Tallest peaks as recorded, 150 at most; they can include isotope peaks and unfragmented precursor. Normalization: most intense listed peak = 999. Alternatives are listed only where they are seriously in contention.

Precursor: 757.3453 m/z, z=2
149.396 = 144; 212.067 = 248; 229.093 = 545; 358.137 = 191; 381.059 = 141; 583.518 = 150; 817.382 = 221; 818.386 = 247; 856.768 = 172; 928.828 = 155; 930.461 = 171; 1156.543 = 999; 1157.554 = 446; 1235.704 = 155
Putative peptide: NNEPEIYENTYK
Match probability: 90%
Not ruled out: none
Modifications: none
Molecular formula: C66H96N16O25
Share of listed intensity explained: 71%
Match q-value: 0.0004
Protein match: Xylulose kinase (xylB, A0A4P9C467)
Position in protein: 142-153
Precursor neutral mass: 1512.676 Da
Order taken from the database: P4-E5, Y7-K12
Peaks accounted for: 817.382 (y6); 930.461 (y7); 1156.543 (y9); 229.093 (b2); 358.137 (b3); 212.067 (b2-NH3); 1157.554 (y9 M+1)

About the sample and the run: Organism of origin: Eubacterium maltosivorans. Sample conditions: material: cells; medium: basal medium with 2.5 g/L peptone and 2.5 g/L yeast extract; treatment: betaine; dose: 20 mM; time: late exponential phase. Protease for the digest: trypsin. Instrument and fragmentation method: Orbitrap Exploris 480, HCD.